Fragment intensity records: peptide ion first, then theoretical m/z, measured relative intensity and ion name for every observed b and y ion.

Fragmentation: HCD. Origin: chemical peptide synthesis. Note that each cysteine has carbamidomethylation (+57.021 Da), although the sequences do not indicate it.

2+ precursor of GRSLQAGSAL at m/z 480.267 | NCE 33
132.102, int 71 [y1]
203.139, int 50 [y2]
214.130, int 5 [b2]
271.656, int 6 [b5^2+]
290.171, int 3 [y3]
301.162, int 5 [b3]
307.174, int 9 [b6^2+]
335.685, int 6 [b7^2+]
379.201, int 6 [b8^2+]
414.246, int 11 [b4]
414.720, int 2 [b9^2+]
542.305, int 58 [b5]
613.342, int 31 [b6]
670.363, int 47 [b7]
757.395, int 100 [b8]
828.432, int 67 [b9]

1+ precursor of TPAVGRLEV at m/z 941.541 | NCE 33
199.108, int 32 [b2]
270.145, int 100 [b3]
369.213, int 44 [b4]
426.235, int 16 [b5]
516.314, int 18 [y4]
573.336, int 26 [y5]
582.336, int 88 [b6]
672.404, int 28 [y6]
695.420, int 15 [b7]
743.441, int 29 [y7]
824.462, int 81 [b8]
840.494, int 57 [y8]

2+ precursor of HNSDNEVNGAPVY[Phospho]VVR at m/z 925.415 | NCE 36
175.119, int 46 [y1]
252.109, int 81 [b2]
274.187, int 8 [y2]
454.168, int 18 [b4]
616.285, int 10 [y4]
697.254, int 23 [b6]
796.322, int 7 [b7]
812.407, int 100 [y6]
883.444, int 12 [y7]
940.465, int 47 [y8]
1038.424, int 22 [b10]
1054.508, int 51 [y9]
1153.577, int 27 [y10]
1396.662, int 8 [y12]
1598.721, int 7 [y14]

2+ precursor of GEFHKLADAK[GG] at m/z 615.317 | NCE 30
187.071, int 19 [b2]
261.156, int 100 [y1]
332.193, int 61 [y2]
447.220, int 18 [y3]
448.751, int 9 [y7^2+]
471.199, int 22 [b4]
518.257, int 11 [y4]
522.285, int 11 [y8^2+]
586.807, int 7 [y9^2+]
599.294, int 24 [b5]
631.341, int 8 [y5]
712.378, int 16 [b6]
759.436, int 16 [y6]
783.415, int 17 [b7]
896.495, int 7 [y7]
898.442, int 18 [b8]
969.479, int 10 [b9]

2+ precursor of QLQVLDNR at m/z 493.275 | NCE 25
175.119, int 4 [y1]
242.150, int 29 [b2]
259.140, int 3 [y4^2+]
289.162, int 61 [y2]
370.208, int 10 [b3]
372.704, int 8 [y6^2+]
404.189, int 51 [y3]
429.246, int 3 [y7^2+]
469.277, int 5 [b4]
517.273, int 100 [y4]
582.361, int 2 [b5]
616.341, int 78 [y5]
697.388, int 1 [b6]
744.400, int 76 [y6]
857.484, int 7 [y7]

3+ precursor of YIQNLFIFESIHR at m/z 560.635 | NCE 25
175.119, int 4 [y1]
256.651, int 1 [y4^2+]
277.155, int 19 [b2]
312.178, int 5 [y2]
321.172, int 1 [y5^2+]
394.706, int 9 [y6^2+]
405.213, int 3 [b3]
425.262, int 3 [y3]
451.248, int 5 [y7^2+]
512.294, int 11 [y4]
519.256, int 2 [b4]
524.782, int 9 [y8^2+]
581.324, int 5 [y9^2+]
632.340, int 6 [b5]
638.346, int 20 [y10^2+]
641.337, int 13 [y5]
702.375, int 100 [y11^2+]
753.393, int 1 [b12^2+]
758.917, int 18 [y12^2+]
779.409, int 7 [b6]
788.405, int 29 [y6]
892.493, int 4 [b7]
901.489, int 14 [y7]
1048.557, int 9 [y8]
1161.641, int 3 [y9]